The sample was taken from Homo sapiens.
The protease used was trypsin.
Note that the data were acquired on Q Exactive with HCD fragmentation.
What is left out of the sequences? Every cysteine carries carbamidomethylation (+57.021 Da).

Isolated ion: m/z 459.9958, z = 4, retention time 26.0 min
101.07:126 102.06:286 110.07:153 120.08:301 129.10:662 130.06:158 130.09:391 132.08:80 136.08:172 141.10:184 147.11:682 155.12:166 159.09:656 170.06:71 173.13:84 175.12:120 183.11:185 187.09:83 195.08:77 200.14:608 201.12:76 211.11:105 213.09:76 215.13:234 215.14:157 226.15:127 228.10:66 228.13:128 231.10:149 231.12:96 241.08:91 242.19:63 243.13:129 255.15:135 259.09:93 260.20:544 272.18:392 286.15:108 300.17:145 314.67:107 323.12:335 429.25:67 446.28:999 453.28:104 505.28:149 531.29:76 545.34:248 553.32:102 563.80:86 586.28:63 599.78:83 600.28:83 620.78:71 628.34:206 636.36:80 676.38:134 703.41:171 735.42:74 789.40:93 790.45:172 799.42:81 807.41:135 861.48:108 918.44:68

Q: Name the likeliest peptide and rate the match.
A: {"NLEEPKHQASGTVWLK": 0.99}

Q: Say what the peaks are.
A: [(101.07, "imm. Q"), (102.06, "imm. E"), (110.07, "imm. H"), (129.10, "y1-H2O"), (130.09, "y1-NH3"), (147.11, "y1"), (159.09, "imm. W"), (173.13, "int. TV-CO"), (183.11, "int. TV-H2O"), (200.14, "a2"), (201.12, "int. TV"), (211.11, "b2-NH3"), (215.13, "y3-NH3 2+"), (215.14, "int. LE-CO"), (226.15, "int. PK"), (228.13, "b2"), (231.10, "int. EE-CO"), (241.08, "int. EE-H2O"), (242.19, "y2-H2O"), (243.13, "int. LE"), (259.09, "int. EE"), (260.20, "y2"), (272.18, "int. WL-CO"), (286.15, "int. VW"), (300.17, "int. WL"), (429.25, "y3-NH3"), (446.28, "y3"), (545.34, "y4"), (563.80, "y10 2+"), (676.38, "y12 2+"), (703.41, "y6"), (790.45, "y7"), (861.48, "y8")]